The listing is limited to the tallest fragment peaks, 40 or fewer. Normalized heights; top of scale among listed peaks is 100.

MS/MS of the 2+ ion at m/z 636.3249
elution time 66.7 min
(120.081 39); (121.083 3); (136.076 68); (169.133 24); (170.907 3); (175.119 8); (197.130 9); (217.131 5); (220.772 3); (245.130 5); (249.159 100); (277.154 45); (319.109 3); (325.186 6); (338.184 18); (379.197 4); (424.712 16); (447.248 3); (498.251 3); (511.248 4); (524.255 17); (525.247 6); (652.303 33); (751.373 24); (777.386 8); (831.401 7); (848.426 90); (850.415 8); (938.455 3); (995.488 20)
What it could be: {"YLFPVQGEYR": "99%"}
Formula: C61H86N14O16
Monoisotopic mass: 1270.6346 Da
Precursor neutral mass: 1270.635 Da
Fragment ions:
120.081 → F immonium
121.083 → F immonium M+1
136.076 → Y immonium
169.133 → PV-CO internal
175.119 → y1
197.130 → PV internal
217.131 → FP-CO internal
245.130 → FP internal
249.159 → a2
277.154 → b2
325.186 → PVQ internal
338.184 → y2
424.712 → y7++
498.251 → y8++
511.248 → PVQGE internal
524.255 → y4
652.303 → y5
751.373 → y6
831.401 → y7-NH3
848.426 → y7
995.488 → y8

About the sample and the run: Species listed for the study: Streptococcus pneumoniae TIGR4 and Streptococcus pneumoniae D39. Digestion enzyme: trypsin. MS used: Q Exactive HF.